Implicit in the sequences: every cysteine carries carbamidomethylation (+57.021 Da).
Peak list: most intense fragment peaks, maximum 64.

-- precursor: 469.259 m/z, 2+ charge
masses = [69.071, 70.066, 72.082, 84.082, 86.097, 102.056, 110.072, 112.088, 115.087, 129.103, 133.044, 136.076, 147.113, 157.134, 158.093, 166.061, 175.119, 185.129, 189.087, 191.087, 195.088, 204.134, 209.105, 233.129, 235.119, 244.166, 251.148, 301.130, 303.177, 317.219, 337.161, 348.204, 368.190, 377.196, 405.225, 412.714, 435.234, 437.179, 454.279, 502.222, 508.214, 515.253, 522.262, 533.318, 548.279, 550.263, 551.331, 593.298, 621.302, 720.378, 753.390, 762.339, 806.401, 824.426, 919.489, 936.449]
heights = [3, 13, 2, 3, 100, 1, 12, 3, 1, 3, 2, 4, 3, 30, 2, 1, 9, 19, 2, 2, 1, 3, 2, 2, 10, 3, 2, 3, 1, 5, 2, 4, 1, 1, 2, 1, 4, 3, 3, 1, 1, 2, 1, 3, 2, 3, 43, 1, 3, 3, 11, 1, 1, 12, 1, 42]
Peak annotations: y1 147.113 | y2 204.134 | y3 317.219 | y4 454.279 | y5 551.331 | y7 753.390 | y7++ 377.196 | y8 824.426 | y8++ 412.714 | b2 185.129 | b6 621.302 | y1-H2O 129.103 | y7-H2O++ 368.190 | a2 157.134 | a3 244.166 | int PH 235.119 | int PHL 348.204 | int PHLG 405.225 | int SDPH 437.179 | P immonium 70.066 | K-NH3 immonium 84.082 | L/I immonium 86.097 | H immonium 110.072
Candidates, best first:
- IASDPHLGK (0.99)
Modified residues: none
Chemical formula: C41H68N12O13
Intensity explained: 72%
Backbone bonds with an ion: 7 of 8
From protein: Elongation factor G (fusA1, A0ABY3Z3I9)
Protein positions: 329-337
Species: Streptomyces rimosus
Order not fixed by the main ion series: S3-D4

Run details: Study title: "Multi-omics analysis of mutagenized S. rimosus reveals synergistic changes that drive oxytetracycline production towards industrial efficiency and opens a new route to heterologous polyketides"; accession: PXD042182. Sample from Streptomyces rimosus subsp. rimosus. Glass-bead lysis in ammonium bicarbonate, trifluoroethanol, DTT/iodoacetamide, trypsin digestion, SepPak cleanup; nanoLC C18 67 min gradient on Q Exactive Plus, data-dependent top 10 HCD; MaxQuant label-free quantification. Sample conditions: material: cells. Enzymatic digestion was performed using trypsin. Fragment peaks have been charge-reduced to 1+ wherever their charge could be determined.